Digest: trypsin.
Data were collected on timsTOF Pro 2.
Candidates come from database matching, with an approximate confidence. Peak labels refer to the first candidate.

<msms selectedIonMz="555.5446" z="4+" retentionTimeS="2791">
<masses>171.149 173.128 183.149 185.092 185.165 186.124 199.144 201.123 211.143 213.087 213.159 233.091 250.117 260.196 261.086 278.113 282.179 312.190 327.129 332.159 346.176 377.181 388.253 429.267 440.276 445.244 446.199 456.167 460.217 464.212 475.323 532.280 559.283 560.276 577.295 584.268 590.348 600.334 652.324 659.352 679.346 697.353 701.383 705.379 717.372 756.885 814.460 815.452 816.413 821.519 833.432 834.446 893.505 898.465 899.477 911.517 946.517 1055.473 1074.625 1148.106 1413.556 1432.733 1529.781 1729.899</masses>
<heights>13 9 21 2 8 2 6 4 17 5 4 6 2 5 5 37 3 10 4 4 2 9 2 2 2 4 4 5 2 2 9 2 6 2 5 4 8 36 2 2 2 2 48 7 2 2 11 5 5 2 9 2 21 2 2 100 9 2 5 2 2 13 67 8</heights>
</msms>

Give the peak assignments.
{"260.196": "y2", "475.323": "y4", "590.348": "y5", "705.379": "y6", "833.432": "y7", "946.517": "y8", "1074.625": "y9", "659.352": "y11^2+", "1432.733": "y12", "1529.781": "y13", "1729.899": "y15", "278.113": "b2", "377.181": "b3", "577.295": "b5", "816.413": "y7-NH3", "756.885": "y13-NH3^2+", "261.086": "b2-NH3", "559.283": "b5-H2O", "560.276": "b5-NH3", "250.117": "a2", "327.129": "PDN internal", "584.268": "PDNEK internal", "697.353": "PDNEKI internal"}

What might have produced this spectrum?
1. YNVISLPDNEKIQDDSKLK (confident, 99%)
Probably mixed in: VVPLTPDQLK [z=2] - b2 199.144, y3 388.253, y5 600.334, y6 701.383, y7 814.460, y8 911.517